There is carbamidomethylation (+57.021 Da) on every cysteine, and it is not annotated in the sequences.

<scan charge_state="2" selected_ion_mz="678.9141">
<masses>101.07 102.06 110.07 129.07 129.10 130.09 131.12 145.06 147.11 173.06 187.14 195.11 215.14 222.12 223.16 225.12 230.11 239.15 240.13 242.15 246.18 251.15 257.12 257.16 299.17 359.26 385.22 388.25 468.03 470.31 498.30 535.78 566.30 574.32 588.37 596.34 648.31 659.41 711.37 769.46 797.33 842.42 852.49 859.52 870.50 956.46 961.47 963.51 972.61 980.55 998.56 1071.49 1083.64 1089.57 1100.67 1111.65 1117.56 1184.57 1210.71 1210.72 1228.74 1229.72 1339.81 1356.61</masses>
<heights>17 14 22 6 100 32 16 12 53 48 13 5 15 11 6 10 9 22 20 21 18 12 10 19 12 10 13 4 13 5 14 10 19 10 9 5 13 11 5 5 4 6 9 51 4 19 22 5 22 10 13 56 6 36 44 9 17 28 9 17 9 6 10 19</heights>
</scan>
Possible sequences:
#1 KQQISLATQLVK: 99%
PTMs: none | Error: -0.0 ppm | Bonds covered: 10 of 11 | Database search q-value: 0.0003 | Observed mass: 1355.814 Da | Stretches of unproven order: S5-L6
Annotation:
- 101.07: immonium Q
- 129.10: y1-H2O
- 130.09: y1-NH3
- 147.11: y1
- 239.15: b2-H2O
- 240.13: b2-NH3
- 246.18: y2
- 257.16: b2
- 359.26: y3
- 385.22: b3
- 470.31: a4
- 498.30: b4
- 588.37: y5
- 659.41: y6
- 769.46: b7
- 852.49: b8-H2O
- 859.52: y8
- 870.50: b8
- 972.61: y9
- 980.55: b9-H2O
- 998.56: b9
- 1083.64: y10-NH3
- 1100.67: y10
- 1111.65: b10
- 1210.72: b11
- 1228.74: y11

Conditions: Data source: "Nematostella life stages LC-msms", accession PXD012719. Sample organism: Nematostella vectensis. For digestion, trypsin was used. Source instrument: Q Exactive. Where isotope peaks gave a fragment's charge, it was converted to its singly charged m/z.